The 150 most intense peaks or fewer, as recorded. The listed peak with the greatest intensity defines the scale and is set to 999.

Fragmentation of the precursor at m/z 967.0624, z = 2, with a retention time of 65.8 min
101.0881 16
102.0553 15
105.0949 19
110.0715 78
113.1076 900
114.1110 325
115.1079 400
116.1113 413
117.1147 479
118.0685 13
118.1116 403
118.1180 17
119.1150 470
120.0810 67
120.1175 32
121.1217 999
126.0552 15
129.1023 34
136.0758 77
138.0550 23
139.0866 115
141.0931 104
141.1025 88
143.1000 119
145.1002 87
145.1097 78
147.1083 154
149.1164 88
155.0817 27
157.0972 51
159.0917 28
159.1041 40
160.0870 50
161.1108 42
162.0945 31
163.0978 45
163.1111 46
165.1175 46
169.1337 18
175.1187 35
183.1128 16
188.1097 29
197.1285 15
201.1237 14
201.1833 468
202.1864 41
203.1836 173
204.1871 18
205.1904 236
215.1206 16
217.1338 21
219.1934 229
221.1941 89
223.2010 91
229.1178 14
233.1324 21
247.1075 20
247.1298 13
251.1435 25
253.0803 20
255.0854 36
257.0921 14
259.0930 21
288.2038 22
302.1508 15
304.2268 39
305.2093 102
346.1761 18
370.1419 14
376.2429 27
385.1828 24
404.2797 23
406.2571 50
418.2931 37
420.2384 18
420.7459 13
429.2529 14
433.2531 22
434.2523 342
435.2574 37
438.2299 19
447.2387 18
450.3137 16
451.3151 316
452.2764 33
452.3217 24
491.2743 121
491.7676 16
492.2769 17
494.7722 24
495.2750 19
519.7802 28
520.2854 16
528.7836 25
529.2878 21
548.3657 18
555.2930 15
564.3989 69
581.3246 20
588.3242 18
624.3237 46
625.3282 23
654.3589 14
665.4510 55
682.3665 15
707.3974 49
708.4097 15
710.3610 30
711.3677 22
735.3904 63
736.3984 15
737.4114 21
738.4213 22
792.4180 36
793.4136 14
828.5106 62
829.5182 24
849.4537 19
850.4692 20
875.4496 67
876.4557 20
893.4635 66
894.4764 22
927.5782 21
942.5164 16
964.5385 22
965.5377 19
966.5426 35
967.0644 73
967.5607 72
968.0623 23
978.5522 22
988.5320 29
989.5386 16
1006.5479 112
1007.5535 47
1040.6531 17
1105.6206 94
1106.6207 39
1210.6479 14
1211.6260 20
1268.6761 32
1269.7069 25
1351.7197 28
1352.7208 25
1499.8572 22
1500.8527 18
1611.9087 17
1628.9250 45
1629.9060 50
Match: [+304.2054]-EGPFGTLVYTIK[+304.2054]
Conf.: secure
Alternatives: none
Error: -4.1 ppm
Bonds covered: 11 of 11
Taxon: Homo sapiens
Observed mass: 1932.110 Da
Interpreted peaks:
tag reporter 121.1217
tag reporter 113.1076
tag reporter 117.1147
tag reporter 119.1150
tag reporter 116.1113
tag reporter 118.1116
tag reporter 115.1079
b(1) 434.2523
tag reporter 114.1110
y(1) 451.3151
b(2) 491.2743
b(7) 1006.5479
whole tag 305.2093
b(8) 1105.6206
imm(Y) 136.0758
p²⁺ 967.0644
p²⁺ M+1 967.5607
y(2) 564.3989
b(6)-H2O 875.4496
b(6) 893.4635
b(4) 735.3904
y(4) 828.5106
y(3) 665.4510
a(1) 406.2571
a(4) 707.3974
b(7) M+1 1007.5535
b(8) M+1 1106.6207
b(1) M+1 435.2574
b(5) 792.4180
b(9) 1268.6761
tag reporter 120.1175
b(7)-H2O 988.5320
b(10)-H2O 1351.7197
b(10)-H2O M+1 1352.7208
y(4) M+1 829.5182
y(1) M+1 452.3217
p²⁺ M+2 968.0623
a(7) 978.5522
y(11) 1499.8572
y(5) 927.5782
b(6)-H2O M+1 876.4557
y(11) M+1 1500.8527
b(3) 588.3242
b(2) M+1 492.2769
y(6) 1040.6531
tag reporter 118.1180
b(7)-H2O M+1 989.5386
b(4) M+1 736.3984
internal GPF 302.1508
imm(E) 102.0553

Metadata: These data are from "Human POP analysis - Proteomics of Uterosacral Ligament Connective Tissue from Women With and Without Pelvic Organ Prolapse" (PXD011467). The sample under study is from Homo sapiens. Experimental condition: material: uterosacral ligament connective tissue. Protease for the digest: trypsin. The peptides were measured on Q Exactive.